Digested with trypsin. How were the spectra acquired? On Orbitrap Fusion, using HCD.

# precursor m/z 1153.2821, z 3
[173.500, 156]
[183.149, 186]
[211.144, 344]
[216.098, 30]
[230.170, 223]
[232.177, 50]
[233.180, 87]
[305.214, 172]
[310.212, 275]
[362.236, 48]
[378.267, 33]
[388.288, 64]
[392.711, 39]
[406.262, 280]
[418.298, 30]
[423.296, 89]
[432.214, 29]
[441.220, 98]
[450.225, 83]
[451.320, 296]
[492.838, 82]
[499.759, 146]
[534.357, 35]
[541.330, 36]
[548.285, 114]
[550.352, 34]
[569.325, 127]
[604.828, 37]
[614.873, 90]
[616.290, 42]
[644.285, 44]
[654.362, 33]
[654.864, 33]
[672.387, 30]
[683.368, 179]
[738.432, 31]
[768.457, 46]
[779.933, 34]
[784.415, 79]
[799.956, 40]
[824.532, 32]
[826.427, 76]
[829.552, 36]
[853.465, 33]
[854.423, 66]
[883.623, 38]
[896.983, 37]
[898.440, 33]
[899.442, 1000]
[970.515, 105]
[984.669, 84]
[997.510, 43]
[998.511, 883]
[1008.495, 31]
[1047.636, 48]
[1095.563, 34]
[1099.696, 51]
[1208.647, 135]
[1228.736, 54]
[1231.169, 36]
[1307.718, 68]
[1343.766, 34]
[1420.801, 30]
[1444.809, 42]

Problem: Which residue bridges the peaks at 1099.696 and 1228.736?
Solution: Here the gap is 129.040, a match for glutamate (E) with its residue mass of 129.043.

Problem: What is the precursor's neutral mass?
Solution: Subtract 1.00728 from the m/z and multiply the result by 3: 3456.824 Da.

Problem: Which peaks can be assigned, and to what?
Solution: 451.320 y(1) +K[+304.2071], 883.623 y(2) +K[+304.2071], 984.669 y(3) +T, 492.838 y(3)(2+), 1099.696 y(4) +D, 550.352 y(4)(2+), 1228.736 y(5) +E, 614.873 y(5)(2+), 1343.766 y(6) +D, 672.387 y(6)(2+), 1444.809 y(7) +T, 779.933 y(8)(2+) +N, 853.465 y(9)(2+) +F, 896.983 y(10)(2+) +S, 406.262 b(1) +[+304.2071]-T, 569.325 b(2) +Y, 683.368 b(3) +N, 784.415 b(4) +T, 899.442 b(5) +D, 998.511 b(6) +V, 1095.563 b(7) +P, 1208.647 b(8) +L, 1307.718 b(9) +V, 1420.801 b(10) +L, 378.267 a(1), 541.330 a(2), 970.515 a(6), 183.149 internal PL-CO, 211.144 internal PL, 216.098 internal NT, 310.212 internal VPL, 423.296 internal PLVL, 534.357 internal TK[+304.2071], 305.214 tag ion

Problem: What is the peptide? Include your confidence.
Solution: [+304.2071]-TYNTDVPLVLMNSFNTDEDTK[+304.2071]K[+304.2071]
Assignment confidence: 0.99